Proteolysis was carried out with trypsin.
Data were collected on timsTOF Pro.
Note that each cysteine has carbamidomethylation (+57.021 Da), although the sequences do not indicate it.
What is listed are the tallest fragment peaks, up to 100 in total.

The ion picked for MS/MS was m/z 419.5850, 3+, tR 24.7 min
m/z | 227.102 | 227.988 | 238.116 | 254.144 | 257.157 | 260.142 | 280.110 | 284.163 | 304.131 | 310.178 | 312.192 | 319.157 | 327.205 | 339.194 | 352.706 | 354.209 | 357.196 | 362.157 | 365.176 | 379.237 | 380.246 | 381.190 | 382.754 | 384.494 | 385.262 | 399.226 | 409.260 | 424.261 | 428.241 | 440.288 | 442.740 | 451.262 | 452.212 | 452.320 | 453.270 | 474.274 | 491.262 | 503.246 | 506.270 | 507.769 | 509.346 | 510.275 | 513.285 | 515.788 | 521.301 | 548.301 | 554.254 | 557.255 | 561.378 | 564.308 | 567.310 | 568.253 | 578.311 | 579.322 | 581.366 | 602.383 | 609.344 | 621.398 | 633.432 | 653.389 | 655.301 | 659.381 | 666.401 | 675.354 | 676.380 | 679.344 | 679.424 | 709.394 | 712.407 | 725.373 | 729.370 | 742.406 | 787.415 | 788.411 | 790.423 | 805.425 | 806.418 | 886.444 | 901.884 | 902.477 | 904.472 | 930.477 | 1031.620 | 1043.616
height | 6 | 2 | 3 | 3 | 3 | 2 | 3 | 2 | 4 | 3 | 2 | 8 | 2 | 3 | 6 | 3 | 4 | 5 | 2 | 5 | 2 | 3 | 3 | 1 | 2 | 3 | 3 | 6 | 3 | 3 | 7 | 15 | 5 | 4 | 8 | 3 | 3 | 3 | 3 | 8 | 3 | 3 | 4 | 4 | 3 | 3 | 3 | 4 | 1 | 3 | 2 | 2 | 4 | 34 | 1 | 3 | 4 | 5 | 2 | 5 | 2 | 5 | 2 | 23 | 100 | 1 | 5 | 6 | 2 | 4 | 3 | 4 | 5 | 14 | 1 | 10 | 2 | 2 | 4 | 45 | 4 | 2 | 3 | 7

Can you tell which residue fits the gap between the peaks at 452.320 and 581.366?
Difference 129.046, in line with glutamate (E) (residue mass 129.043).

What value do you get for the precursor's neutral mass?
From (m/z − 1.00728) × 3 we get 1255.733 Da.

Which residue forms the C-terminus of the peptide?
Arginine, R.

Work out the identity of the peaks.
451.262: y3 +IYR; 579.322: y5 +GA; 676.380: y6 +P; 805.425: y7 +E; 902.477: y8 +P; 515.788: y9++ +K; 452.320: b4; 581.366: b5 +E; 787.415: y7-H2O; 442.740: y8-H2O++; 227.102: internal-PE; 452.212: internal-PEPGA

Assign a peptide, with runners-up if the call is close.
- IIKPEPGAIYR 99%

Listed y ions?
y3, y5, y6, y7, y8 and y9.

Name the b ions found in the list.
b4 and b5.

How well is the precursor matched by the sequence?
A theoretical m/z of 419.5836 puts the error at +3.4 ppm.